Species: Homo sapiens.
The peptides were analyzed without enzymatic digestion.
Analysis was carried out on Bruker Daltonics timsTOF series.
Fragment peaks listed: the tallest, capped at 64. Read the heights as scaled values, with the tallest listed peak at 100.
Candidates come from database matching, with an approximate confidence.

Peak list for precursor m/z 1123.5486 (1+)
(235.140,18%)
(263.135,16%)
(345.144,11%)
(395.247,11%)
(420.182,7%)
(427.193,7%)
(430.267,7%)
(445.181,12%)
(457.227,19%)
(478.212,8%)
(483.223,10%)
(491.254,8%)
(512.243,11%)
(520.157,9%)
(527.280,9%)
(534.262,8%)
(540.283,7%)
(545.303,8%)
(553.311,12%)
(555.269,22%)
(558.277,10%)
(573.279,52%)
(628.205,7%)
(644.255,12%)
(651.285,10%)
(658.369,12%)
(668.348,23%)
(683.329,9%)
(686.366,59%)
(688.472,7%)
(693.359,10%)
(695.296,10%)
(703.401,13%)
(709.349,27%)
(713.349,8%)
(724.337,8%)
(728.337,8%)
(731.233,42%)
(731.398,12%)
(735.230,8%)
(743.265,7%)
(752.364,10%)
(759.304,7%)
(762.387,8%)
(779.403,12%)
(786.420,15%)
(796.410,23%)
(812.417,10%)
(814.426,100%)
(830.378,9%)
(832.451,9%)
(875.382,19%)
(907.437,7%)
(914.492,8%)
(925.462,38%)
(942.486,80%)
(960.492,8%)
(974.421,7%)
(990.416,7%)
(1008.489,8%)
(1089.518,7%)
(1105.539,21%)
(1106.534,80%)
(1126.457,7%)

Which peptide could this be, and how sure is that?
KTDLDLQQY
How sure: 0.99

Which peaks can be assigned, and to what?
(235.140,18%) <?>
(263.135,16%) <?>
(345.144,11%) <?>
(395.247,11%) <?>
(420.182,7%) <y3-H2O+>
(427.193,7%) <?>
(430.267,7%) <?>
(445.181,12%) <?>
(457.227,19%) <internal-DLDL>
(478.212,8%) <?>
(483.223,10%) <?>
(491.254,8%) <?>
(512.243,11%) <?>
(520.157,9%) <?>
(527.280,9%) <?>
(534.262,8%) <y4-NH3+>
(540.283,7%) <?>
(545.303,8%) <?>
(553.311,12%) <?>
(555.269,22%) <b5-H2O+>
(558.277,10%) <?>
(573.279,52%) <b5+>
(628.205,7%) <?>
(644.255,12%) <?>
(651.285,10%) <?>
(658.369,12%) <a6+>
(668.348,23%) <b6-H2O+>
(683.329,9%) <?>
(686.366,59%) <b6+>
(688.472,7%) <?>
(693.359,10%) <?>
(695.296,10%) <?>
(703.401,13%) <?>
(709.349,27%) <?>
(713.349,8%) <?>
(724.337,8%) <?>
(728.337,8%) <?>
(731.233,42%) <?>
(731.398,12%) <?>
(735.230,8%) <?>
(743.265,7%) <?>
(752.364,10%) <?>
(759.304,7%) <?>
(762.387,8%) <?>
(779.403,12%) <y6+>
(786.420,15%) <a7+>
(796.410,23%) <b7-H2O+>
(812.417,10%) <?>
(814.426,100%) <b7+>
(830.378,9%) <?>
(832.451,9%) <?>
(875.382,19%) <?>
(907.437,7%) <?>
(914.492,8%) <a8+>
(925.462,38%) <b8-NH3+>
(942.486,80%) <b8+>
(960.492,8%) <?>
(974.421,7%) <?>
(990.416,7%) <?>
(1008.489,8%) <?>
(1089.518,7%) <?>
(1105.539,21%) <prec-H2O+>
(1106.534,80%) <prec-NH3+>
(1126.457,7%) <?>

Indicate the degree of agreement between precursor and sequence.
Against the calculated m/z of 1123.5630, the error is -12.8 ppm.

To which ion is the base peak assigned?
m/z 814.426 is identified as b7+, representing the first 7 residues (KTDLDLQ), charge 1+.

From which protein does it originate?
Volume-regulated anion channel subunit LRRC8C (LRRC8C, Q8TDW0), residues 100 to 108.

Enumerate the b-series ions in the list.
b5, b6, b7 and b8.